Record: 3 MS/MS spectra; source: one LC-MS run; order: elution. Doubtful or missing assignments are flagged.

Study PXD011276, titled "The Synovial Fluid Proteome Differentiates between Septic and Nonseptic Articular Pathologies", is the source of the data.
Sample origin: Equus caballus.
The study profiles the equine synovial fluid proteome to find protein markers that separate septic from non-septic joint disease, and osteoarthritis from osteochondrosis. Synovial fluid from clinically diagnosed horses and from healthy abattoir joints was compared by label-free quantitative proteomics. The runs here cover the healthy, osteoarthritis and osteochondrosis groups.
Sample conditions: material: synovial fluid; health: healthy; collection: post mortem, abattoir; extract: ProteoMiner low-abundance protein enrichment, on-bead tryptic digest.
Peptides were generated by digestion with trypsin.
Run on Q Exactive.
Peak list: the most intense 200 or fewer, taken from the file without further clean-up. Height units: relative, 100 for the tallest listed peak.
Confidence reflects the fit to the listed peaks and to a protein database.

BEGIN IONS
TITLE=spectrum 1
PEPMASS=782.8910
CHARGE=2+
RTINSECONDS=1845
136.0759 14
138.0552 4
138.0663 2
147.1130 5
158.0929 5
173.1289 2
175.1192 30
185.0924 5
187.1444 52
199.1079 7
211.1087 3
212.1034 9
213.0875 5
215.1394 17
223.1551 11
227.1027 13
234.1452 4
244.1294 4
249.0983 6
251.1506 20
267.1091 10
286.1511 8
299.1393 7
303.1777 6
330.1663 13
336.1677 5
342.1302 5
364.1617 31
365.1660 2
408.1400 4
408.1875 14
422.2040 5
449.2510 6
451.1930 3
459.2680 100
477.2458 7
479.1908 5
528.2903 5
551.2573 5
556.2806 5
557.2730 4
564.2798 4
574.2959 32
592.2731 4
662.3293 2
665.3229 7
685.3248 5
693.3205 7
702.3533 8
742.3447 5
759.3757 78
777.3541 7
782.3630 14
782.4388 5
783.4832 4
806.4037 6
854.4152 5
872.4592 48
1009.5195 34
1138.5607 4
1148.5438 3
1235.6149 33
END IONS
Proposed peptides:
* TLDPEHLGQN(+0.98)GVQR	0.99
Interpreted peaks: y4 459.27; y7 759.38; a2 187.14; y8 872.46; y9 1009.52; y11 1235.61; y5 574.30; int(PEH) 364.16; y1 175.12; int(HL) 251.15; b2 215.14; b3 330.17; int(PE) 227.10; int(HL-CO) 223.16; int(EH) 267.11; y6 702.35; y2-NH3 286.15; int(PEHL) 477.25; b6 693.32; a6 665.32; int(PE-CO) 199.11; y2 303.18; b7 806.40; int(EH-H2O) 249.10; int(DPEH) 479.19; int(DP) 213.09; int(DPE) 342.13; y1-NH3 158.09; y6-NH3 685.32; y7-NH3 742.34; int(DP-CO) 185.09; y5-NH3 557.27; y10 1138.56; int(PEHLGQ) 662.33; int(PEH)+i 365.17

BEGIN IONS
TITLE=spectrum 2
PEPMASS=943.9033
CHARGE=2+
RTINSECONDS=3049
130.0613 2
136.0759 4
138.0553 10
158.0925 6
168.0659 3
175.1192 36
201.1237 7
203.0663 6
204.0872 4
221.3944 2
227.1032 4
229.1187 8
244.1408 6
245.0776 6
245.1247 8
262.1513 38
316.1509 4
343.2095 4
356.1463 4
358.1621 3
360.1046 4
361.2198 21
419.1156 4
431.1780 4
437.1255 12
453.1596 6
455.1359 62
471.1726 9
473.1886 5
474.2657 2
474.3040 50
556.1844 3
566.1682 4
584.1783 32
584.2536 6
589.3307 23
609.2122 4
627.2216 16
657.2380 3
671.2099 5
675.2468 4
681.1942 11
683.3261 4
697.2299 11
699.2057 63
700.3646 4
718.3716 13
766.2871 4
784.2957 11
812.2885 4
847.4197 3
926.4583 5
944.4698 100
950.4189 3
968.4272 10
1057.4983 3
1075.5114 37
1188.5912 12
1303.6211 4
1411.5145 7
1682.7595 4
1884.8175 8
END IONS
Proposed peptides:
* SDLDEDIMPEEDIVSR, carrying an aluminium ion in place of three protons (+23.958 Da) at an undetermined site	0.90
Interpreted peaks: b6 699.21; b4 455.14; y4 474.30; y2 262.15; y9 1075.51; y1 175.12; b5 584.18; y5 589.33; y3 361.22; y6 718.37; b4-H2O 437.13; y10 1188.59; b6-H2O 681.19; a7 784.30; int(PEED) 471.17; int(DL) 229.12; y2-NH3 245.12; int(DL-CO) 201.12; b2 203.07; int(PEEDI) 584.25; int(ED) 245.08; y1-NH3 158.09; y2-H2O 244.14; y8-H2O 926.46; a6 671.21; y6-H2O 700.36; b3 316.15; b5-H2O 566.17; b7 812.29; int(PE) 227.10; y3-H2O 343.21; y11 1303.62; int(PEE) 356.15; int(PEEDIV) 683.33; a5 556.18; y7 847.42; int(EDI) 358.16; y9-H2O 1057.50

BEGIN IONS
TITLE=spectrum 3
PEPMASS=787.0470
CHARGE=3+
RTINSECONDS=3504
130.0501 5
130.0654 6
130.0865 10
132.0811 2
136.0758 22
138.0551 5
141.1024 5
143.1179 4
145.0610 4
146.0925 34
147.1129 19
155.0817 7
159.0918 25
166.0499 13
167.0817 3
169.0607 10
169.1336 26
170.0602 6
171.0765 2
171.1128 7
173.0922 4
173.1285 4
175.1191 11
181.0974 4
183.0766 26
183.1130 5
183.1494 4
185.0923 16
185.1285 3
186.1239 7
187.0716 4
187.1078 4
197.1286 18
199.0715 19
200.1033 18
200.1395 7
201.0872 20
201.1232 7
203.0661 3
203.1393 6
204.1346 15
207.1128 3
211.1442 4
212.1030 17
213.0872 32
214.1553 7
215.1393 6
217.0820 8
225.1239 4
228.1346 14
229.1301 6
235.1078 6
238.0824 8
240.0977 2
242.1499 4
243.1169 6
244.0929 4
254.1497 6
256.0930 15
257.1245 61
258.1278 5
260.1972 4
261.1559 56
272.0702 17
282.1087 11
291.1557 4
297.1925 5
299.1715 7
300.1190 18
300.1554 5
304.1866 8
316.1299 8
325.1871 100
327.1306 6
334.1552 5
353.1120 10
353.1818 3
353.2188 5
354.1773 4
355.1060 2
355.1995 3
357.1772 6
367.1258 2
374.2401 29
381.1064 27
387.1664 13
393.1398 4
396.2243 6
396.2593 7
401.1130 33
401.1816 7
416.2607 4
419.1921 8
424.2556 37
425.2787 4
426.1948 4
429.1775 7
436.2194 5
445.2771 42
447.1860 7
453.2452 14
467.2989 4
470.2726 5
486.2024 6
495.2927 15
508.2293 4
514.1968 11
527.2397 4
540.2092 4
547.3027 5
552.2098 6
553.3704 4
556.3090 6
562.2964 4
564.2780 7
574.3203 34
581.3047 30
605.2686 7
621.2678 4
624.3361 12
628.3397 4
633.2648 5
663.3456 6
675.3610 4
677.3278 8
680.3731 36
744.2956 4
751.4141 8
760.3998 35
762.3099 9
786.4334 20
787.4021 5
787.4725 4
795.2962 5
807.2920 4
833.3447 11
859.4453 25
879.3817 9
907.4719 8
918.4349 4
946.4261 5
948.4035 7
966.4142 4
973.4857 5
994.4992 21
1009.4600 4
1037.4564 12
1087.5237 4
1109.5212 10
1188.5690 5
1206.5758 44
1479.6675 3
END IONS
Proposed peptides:
* (+57.02)-AQPVQVAEGSEPDSFWEALGGK	0.55
* something else	0.45
Interpreted peaks: int(QPV) 325.19; b2 257.12; y3 261.16; y11 1206.58; y5 445.28; int(PVQV) 424.26; b6 680.37; y7 760.40; y6 574.32; b5 581.30; y4 374.24; imm. W 159.09; y9 994.50; y1 147.11; int(PDS) 300.12; int(PVQVA) 495.29; y2 204.13; int(LGG) 228.13; b4 453.25; int(WEA) 387.17; int(PVQVAE) 624.34; int(PDS-H2O) 282.11; y10 1109.52; y1-NH3 130.09; int(PDSFWE) 762.31; y8 907.47; b7 751.41; y2-H2O 186.12; int(PDSF) 447.19; int(QVA) 299.17; b5-NH3 564.28; y6-H2O 556.31; a2 229.13; b6-NH3 663.35; int(VAEG) 357.18; int(VAE) 300.16; y11-H2O 1188.57; int(PDSFW) 633.26; b4-NH3 436.22; b2+i 258.13; int(ALG) 242.15; b3 354.18; y2-NH3 187.11; y14 1479.67; b2-NH3 240.10